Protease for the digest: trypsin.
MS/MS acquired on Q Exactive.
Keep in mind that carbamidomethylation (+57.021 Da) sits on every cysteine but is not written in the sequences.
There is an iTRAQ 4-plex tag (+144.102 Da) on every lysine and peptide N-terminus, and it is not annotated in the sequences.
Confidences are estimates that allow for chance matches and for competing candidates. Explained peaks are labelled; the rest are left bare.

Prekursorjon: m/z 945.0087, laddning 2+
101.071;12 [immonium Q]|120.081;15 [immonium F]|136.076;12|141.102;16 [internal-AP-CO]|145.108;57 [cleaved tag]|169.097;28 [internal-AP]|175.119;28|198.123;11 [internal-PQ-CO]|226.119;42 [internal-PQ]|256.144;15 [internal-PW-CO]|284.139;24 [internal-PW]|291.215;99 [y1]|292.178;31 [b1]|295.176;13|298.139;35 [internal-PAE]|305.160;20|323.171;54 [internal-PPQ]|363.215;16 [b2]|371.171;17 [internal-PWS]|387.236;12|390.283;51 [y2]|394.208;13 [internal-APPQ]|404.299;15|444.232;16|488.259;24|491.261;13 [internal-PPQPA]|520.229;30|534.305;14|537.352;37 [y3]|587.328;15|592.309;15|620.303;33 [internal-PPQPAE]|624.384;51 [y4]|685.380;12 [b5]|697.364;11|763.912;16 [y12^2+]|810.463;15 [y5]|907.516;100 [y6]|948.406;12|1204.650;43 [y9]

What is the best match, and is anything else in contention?
FAPPQPAEPWSFVK
Estimated probability: 99%
Other candidates: none

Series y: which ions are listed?
y1, y2, y3, y4, y5, y6, y9 and y12.

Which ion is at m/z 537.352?
That's y3 at m/z 537.352, in other words the last 3 residues (FVK), charge 1+.

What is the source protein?
Carboxylesterase 1C (Ces1c, P23953), residues 65 to 78 (other genes whose proteins hold it: 1).

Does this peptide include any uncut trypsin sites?
It has none.